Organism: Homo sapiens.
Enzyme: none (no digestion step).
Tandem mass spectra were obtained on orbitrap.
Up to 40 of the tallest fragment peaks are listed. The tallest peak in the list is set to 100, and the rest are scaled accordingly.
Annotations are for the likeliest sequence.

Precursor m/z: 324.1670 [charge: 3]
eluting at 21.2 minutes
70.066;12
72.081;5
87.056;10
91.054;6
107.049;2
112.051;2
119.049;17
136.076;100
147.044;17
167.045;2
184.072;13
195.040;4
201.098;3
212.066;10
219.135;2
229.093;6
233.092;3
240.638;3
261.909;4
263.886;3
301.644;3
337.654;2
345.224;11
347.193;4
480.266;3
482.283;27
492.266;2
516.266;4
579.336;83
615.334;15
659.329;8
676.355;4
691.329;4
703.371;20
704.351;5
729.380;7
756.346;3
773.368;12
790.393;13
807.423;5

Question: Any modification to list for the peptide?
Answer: None to report.

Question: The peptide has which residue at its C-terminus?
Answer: Valine, written V.

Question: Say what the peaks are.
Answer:
* 70.066 = immonium P
* 72.081 = immonium V
* 87.056 = immonium N
* 136.076 = immonium Y
* 201.098 = internal-NN-CO
* 229.093 = internal-NN
* 345.224 = y3+
* 347.193 = y6++
* 482.283 = y4+
* 579.336 = y5+
* 676.355 = y6-NH3+
* 790.393 = y7-NH3+
* 807.423 = y7+

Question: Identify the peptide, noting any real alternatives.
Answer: YNNPHRAV (prob. 0.99)

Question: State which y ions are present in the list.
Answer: y3, y4, y5, y6 and y7.